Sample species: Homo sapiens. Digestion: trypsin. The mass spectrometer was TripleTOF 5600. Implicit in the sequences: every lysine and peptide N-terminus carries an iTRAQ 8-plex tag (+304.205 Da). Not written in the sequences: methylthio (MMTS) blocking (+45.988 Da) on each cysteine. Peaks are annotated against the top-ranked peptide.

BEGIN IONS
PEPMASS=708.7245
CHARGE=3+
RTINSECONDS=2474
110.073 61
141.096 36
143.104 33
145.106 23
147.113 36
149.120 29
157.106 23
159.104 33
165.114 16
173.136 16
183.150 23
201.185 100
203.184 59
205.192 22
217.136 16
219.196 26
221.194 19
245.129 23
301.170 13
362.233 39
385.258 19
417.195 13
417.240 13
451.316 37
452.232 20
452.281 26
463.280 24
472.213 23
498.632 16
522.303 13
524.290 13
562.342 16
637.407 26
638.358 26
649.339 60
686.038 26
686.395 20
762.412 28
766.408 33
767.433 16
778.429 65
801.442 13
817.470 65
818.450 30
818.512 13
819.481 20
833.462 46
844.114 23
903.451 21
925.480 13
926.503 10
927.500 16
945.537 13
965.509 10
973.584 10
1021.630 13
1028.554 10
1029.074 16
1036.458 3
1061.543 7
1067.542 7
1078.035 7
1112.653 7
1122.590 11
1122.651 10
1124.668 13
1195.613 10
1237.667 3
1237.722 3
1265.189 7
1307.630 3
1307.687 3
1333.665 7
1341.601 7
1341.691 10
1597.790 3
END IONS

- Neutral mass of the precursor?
  That works out to 2123.152 Da: (m/z − 1.00728) × 3.

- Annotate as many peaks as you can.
  451.316 (y1), 637.407 (y3), 1122.651 (y8), 801.442 (y12++), 452.281 (b1), 638.358 (b3), 766.408 (b4), 903.451 (b5), 452.232 (b5++), 110.073 (immonium H)

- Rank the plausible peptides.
  FADQHVPGSPFSVK, strong

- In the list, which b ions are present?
  b1, b3, b4 and b5.